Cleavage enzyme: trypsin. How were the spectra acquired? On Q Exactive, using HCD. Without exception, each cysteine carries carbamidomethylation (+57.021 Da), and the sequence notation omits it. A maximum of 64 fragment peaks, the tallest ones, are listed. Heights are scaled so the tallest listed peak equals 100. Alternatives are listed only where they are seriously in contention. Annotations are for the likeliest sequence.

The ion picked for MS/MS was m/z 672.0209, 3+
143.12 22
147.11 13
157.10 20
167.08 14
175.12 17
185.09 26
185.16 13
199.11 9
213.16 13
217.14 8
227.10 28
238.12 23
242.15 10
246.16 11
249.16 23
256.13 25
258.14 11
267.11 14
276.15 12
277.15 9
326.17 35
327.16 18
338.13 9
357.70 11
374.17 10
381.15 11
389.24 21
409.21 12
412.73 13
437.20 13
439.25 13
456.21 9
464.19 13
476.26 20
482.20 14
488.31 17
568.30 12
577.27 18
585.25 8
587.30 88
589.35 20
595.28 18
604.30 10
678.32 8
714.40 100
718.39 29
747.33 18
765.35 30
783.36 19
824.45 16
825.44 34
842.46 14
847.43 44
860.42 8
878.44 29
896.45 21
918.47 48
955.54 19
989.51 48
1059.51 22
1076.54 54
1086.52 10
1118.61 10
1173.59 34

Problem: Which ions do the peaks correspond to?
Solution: 147.11 [y1 +K], 276.15 [y2 +E], 389.24 [y3 +L], 488.31 [y4 +V], 714.40 [y6 +PE], 357.70 [y6^2], 842.46 [y7 +Q], 955.54 [y8 +I], 1118.61 [y9 +Y], 267.11 [b2 +EH], 381.15 [b3 +N], 482.20 [b4 +T], 595.28 [b5 +I], 783.36 [b7 +TS], 896.45 [b8 +I], 1059.51 [b9 +Y], 258.14 [y2-H2O], 824.45 [y7-H2O], 825.44 [y7-NH3], 412.73 [y7-H2O^2], 464.19 [b4-H2O], 577.27 [b5-H2O], 678.32 [b6-H2O], 765.35 [b7-H2O], 878.44 [b8-H2O], 326.17 [int PEV], 439.25 [int PEVL], 568.30 [int PEVLE]

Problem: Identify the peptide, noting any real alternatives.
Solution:
1. EHNTITSIYIQPEVLEK (prob. 99%)

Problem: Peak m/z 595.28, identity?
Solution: m/z 595.28, ion b5, the first 5 residues (EHNTI), charge 1+.

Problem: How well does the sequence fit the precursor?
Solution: The error is -0.5 ppm, given a calculated m/z of 672.0212.